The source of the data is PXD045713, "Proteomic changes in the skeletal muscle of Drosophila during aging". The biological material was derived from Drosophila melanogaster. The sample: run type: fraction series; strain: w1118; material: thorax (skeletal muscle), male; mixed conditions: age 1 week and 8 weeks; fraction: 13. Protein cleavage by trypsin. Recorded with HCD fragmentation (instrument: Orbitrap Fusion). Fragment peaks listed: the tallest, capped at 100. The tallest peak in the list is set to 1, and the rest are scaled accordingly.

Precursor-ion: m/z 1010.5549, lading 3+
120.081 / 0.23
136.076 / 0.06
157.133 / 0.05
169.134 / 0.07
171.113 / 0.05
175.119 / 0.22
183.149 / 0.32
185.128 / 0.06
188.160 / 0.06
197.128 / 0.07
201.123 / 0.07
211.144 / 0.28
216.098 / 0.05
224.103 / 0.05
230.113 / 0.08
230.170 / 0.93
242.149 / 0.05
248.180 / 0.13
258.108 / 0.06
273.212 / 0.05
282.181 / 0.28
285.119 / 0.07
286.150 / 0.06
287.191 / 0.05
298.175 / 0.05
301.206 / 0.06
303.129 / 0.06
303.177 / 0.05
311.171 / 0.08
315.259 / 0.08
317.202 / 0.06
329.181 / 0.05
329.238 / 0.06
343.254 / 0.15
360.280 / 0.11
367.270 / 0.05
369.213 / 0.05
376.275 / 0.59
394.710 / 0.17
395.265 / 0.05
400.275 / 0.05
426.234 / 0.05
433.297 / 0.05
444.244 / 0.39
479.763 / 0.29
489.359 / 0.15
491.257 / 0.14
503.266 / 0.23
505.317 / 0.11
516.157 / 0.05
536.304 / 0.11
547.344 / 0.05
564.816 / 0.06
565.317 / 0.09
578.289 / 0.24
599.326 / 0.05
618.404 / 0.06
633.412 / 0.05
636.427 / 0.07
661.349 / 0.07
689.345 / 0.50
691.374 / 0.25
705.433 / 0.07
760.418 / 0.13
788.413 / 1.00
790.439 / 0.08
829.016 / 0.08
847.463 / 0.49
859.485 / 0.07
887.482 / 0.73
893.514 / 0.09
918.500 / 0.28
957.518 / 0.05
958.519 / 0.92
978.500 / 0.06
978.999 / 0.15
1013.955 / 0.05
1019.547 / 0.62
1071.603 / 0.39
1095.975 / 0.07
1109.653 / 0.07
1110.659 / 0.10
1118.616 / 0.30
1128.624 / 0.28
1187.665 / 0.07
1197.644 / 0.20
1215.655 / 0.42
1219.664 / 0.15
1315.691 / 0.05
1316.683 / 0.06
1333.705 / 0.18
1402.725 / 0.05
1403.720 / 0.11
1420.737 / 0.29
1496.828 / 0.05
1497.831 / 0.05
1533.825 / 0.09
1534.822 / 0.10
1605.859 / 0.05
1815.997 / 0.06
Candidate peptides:
* (tmt)-SGEWVVALGSPLALSNTVTAGVISSTQR - 99%
Molecular formula: C130[13C]4H222N35[15N]O43 | Monoisotopic mass: 3028.6396 Da | Cleavages seen: 23 of 27 | Neutral mass: 3028.643 Da | Residues the ladder does not order: G2-E3, P11-A13, S25-T26
Peak identities: internal AL-CO (157.133), internal VA (171.113), y(1) (175.119), internal PL-CO (183.149), internal AL (185.128), internal LS (201.123), internal PL (211.144), internal NT (216.098), internal TQ (230.113), tag ion (230.170), internal ALG (242.149), internal PLA (282.181), internal SNT-H2O (285.119), y(2)-NH3 (286.150), internal SPL (298.175), internal SNT (303.129), y(2) (303.177), b(1) (317.202), internal ALGS (329.181), internal SPLA (369.213), internal PLAL (395.265), y(4) (491.257), b(3) (503.266), y(5) (578.289), a(4) (661.349), b(4) (689.345), y(6) (691.374), a(5) (760.418), b(5) (788.413), y(7) (790.439), y(8) (847.463), a(6) (859.485), b(6) (887.482), y(9) (918.500), b(7) (958.519), y(10) (1019.547), b(8) (1071.603), y(11) (1118.616), b(9) (1128.624), a(10) (1187.665), b(10)-H2O (1197.644), b(10) (1215.655), y(12) (1219.664), y(13)-H2O (1315.691), y(13)-NH3 (1316.683), y(13) (1333.705), y(14)-H2O (1402.725), y(14)-NH3 (1403.720), y(14) (1420.737), b(13) (1496.828), b(13) iso1 (1497.831), y(15) (1533.825), y(15) iso1 (1534.822)